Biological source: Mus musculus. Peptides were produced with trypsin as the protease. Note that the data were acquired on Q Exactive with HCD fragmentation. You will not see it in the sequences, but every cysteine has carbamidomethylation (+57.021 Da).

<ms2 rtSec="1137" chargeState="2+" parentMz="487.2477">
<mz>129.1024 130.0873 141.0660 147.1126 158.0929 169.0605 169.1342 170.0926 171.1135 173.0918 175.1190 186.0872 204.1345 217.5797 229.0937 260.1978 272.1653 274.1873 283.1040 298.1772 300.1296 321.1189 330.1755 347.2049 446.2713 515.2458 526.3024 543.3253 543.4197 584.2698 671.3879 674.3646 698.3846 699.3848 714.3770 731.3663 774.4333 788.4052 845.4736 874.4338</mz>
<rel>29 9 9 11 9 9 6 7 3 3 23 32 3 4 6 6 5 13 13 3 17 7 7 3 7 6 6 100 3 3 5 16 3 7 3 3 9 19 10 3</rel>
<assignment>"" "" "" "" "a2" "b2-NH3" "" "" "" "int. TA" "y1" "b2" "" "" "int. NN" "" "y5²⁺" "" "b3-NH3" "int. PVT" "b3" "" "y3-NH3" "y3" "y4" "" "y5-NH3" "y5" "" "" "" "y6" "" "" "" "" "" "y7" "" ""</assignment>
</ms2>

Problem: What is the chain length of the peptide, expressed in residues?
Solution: The peptide is 9 residues long.

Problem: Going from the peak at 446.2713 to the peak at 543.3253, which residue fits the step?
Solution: The spacing comes out at 97.0540. That corresponds to proline (P), residue mass 97.0528.

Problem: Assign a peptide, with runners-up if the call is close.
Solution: ANNMPVTAR
Chance of being right: 0.99
Could also be: none found

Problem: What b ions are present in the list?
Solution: b2 and b3.